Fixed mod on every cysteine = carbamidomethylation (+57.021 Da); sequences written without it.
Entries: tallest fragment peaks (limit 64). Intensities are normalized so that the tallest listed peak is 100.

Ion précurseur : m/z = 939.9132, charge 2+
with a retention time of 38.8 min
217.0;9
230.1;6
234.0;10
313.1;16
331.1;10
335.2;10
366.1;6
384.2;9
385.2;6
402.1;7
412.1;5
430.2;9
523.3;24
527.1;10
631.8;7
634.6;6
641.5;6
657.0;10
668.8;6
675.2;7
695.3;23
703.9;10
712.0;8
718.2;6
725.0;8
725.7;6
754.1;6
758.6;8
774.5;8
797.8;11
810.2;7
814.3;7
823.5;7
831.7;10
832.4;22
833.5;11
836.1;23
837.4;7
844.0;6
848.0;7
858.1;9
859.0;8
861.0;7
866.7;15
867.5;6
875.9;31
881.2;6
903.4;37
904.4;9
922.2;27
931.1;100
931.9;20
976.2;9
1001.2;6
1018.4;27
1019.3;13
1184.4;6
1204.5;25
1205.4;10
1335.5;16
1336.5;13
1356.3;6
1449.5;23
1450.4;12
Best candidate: ESNVNMWDAHGDGYRK [firm, 99%]
PTMs: none
Theoretical neutral mass: 1877.8115 Da
Species: Filifactor alocis
Measured neutral mass: 1877.812 Da
Order not fixed by the main ion series: G11-D12, G13-K16
Fragment annotation: 217.0 (b2), 313.1 (b3-H2O), 331.1 (b3), 402.1 (a4), 412.1 (b4-H2O), 430.2 (b4), 523.3 (y4), 527.1 (b5-NH3), 675.2 (b6), 695.3 (y6), 814.3 (y7-H2O), 832.4 (y7), 833.5 (y7 isotope), 875.9 (y15 2+), 903.4 (y8), 904.4 (y8 isotope), 931.1 (precursor-H2O 2+), 976.2 (b8), 1018.4 (y9), 1019.3 (y9 isotope), 1184.4 (b10), 1204.5 (y10), 1205.4 (y10 isotope), 1335.5 (y11), 1336.5 (y11 isotope), 1356.3 (b12), 1449.5 (y12), 1450.4 (y12 isotope)

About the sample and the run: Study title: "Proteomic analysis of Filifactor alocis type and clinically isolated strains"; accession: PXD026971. The sample analysed here came from Filifactor alocis. Sample details: material: cells; medium: fastidious anaerobe agar; time: 3 days; extract: tryptic digest (PreOmics iST). Proteolysis was carried out with trypsin. Spectra were recorded on Orbitrap Fusion using HCD fragmentation. Low-resolution MS/MS; allow 0.5 m/z on fragment masses.